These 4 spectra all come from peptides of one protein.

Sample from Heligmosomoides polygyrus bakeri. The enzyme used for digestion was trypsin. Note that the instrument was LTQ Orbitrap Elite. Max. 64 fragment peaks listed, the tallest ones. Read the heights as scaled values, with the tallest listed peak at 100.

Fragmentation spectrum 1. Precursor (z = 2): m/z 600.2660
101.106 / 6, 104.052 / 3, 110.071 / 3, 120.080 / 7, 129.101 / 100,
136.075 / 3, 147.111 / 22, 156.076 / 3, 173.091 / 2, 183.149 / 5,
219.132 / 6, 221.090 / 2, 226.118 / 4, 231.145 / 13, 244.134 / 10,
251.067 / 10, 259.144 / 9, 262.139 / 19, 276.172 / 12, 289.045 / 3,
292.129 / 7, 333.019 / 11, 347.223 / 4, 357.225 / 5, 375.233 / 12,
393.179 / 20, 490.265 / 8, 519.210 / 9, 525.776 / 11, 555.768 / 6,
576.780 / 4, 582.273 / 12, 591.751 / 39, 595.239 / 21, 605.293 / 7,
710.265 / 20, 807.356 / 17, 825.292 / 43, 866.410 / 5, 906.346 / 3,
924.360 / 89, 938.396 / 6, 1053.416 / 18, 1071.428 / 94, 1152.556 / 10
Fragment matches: 101.106 -> a1; 104.052 -> M immonium; 120.080 -> F immonium; 129.101 -> y1-H2O; 147.111 -> y1; 259.144 -> b2-NH3; 262.139 -> y2; 276.172 -> b2; 357.225 -> b3-H2O; 393.179 -> y3; 490.265 -> b4; 591.751 -> parent-NH3^2+; 595.239 -> y5; 605.293 -> b5; 710.265 -> y6; 807.356 -> b7; 825.292 -> y7; 906.346 -> y8-H2O; 924.360 -> y8; 938.396 -> b8; 1053.416 -> b9; 1071.428 -> y9
Proposed peptides:
  KFVDDSDMDK, 0.99

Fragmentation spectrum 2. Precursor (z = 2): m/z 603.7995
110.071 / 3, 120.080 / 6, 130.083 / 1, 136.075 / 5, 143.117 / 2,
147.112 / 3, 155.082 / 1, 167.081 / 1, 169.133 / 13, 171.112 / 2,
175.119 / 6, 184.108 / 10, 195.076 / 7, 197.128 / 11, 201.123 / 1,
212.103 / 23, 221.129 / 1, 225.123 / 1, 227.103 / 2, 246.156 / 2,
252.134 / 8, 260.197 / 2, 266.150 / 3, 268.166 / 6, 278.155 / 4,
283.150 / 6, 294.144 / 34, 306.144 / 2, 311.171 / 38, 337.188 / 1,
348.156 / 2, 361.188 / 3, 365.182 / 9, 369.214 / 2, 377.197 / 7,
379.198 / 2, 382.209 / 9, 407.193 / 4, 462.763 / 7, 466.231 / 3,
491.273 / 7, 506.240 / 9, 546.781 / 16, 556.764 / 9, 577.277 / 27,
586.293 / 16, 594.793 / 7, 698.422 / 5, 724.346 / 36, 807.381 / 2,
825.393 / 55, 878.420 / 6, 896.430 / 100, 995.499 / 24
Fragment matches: 120.080 -> F immonium; 143.117 -> VA-CO internal; 169.133 -> PV-CO internal; 171.112 -> VA internal; 175.119 -> y1; 184.108 -> a2; 195.076 -> b2-NH3; 197.128 -> PV internal; 212.103 -> b2; 246.156 -> y2; 268.166 -> PVA internal; 294.144 -> b3-NH3; 311.171 -> b3; 348.156 -> FAE internal; 365.182 -> b4-NH3; 369.214 -> PVAT internal; 377.197 -> y3; 382.209 -> b4; 466.231 -> b5-NH3; 506.240 -> y4; 546.781 -> y10^2+; 577.277 -> y5; 594.793 -> parent-H2O^2+; 724.346 -> y6; 807.381 -> y7-H2O; 825.393 -> y7; 878.420 -> y8-H2O; 896.430 -> y8; 995.499 -> y9
Proposed peptides:
  NPVATFAEMAR, 0.99

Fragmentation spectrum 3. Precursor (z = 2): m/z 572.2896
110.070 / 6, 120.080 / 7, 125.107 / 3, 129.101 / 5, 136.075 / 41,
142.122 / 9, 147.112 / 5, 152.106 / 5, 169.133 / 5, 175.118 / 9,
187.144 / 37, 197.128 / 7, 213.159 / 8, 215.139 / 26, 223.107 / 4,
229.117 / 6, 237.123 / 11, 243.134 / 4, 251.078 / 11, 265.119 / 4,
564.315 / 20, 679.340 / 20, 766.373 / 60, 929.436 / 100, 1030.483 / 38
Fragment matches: 120.080 -> F immonium; 136.075 -> Y immonium; 175.118 -> y1; 187.144 -> a2; 197.128 -> b2-H2O; 215.139 -> b2; 237.123 -> TY-CO internal; 243.134 -> LE internal; 265.119 -> TY internal; 564.315 -> y4; 679.340 -> y5; 766.373 -> y6; 929.436 -> y7; 1030.483 -> y8
Proposed peptides:
  LTYSDFLER, 0.99

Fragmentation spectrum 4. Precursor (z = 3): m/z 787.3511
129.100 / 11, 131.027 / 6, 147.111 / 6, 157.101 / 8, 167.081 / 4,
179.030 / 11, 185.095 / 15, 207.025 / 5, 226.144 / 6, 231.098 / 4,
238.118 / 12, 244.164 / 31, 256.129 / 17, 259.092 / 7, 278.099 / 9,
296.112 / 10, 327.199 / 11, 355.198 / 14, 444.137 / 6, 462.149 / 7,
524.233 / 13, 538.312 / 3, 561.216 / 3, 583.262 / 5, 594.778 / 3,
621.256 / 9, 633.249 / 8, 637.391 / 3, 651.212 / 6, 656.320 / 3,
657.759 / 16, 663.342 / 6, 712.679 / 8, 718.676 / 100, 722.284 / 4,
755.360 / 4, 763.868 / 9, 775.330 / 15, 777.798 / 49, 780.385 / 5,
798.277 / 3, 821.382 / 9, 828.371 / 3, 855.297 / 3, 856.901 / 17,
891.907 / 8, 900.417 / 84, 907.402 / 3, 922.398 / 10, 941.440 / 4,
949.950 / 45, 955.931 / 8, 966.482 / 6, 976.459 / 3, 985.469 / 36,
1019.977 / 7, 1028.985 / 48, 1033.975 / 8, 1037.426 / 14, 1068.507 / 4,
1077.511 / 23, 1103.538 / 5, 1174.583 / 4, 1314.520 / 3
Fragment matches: 147.111 -> y1; 179.030 -> a2; 207.025 -> b2; 238.118 -> PSA-H2O internal; 244.164 -> y2; 256.129 -> PSA internal; 355.198 -> y3-NH3; 444.137 -> b5-H2O; 462.149 -> b5; 561.216 -> b6; 656.320 -> y10^2+; 718.676 -> y19^3+; 755.360 -> y12-NH3^2+; 763.868 -> y12^2+; 821.382 -> y13^2+; 856.901 -> y14^2+; 891.907 -> y15-NH3^2+; 900.417 -> y15^2+; 941.440 -> y16-NH3^2+; 949.950 -> y16^2+; 966.482 -> y7; 976.459 -> y17-H2O^2+; 985.469 -> y17^2+; 1019.977 -> y18-H2O^2+; 1028.985 -> y18^2+; 1068.507 -> y19-H2O^2+; 1077.511 -> y19^2+; 1103.538 -> y8; 1174.583 -> y9
Proposed peptides:
  GC[Methylthio]PSAVSADQSHAHWFNFQPK, 0.99

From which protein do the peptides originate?
Venom allergen/ancylostoma secreted protein-like 6 (G4XWX3).

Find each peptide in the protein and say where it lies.
GCPSAVSADQSHAHWFNFQPK (89-109), LTYSDFLER (265-273), KFVDDSDMDK (334-343), NPVATFAEMAR (352-362).

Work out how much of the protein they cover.
They cover 51 of 417 residues (12%).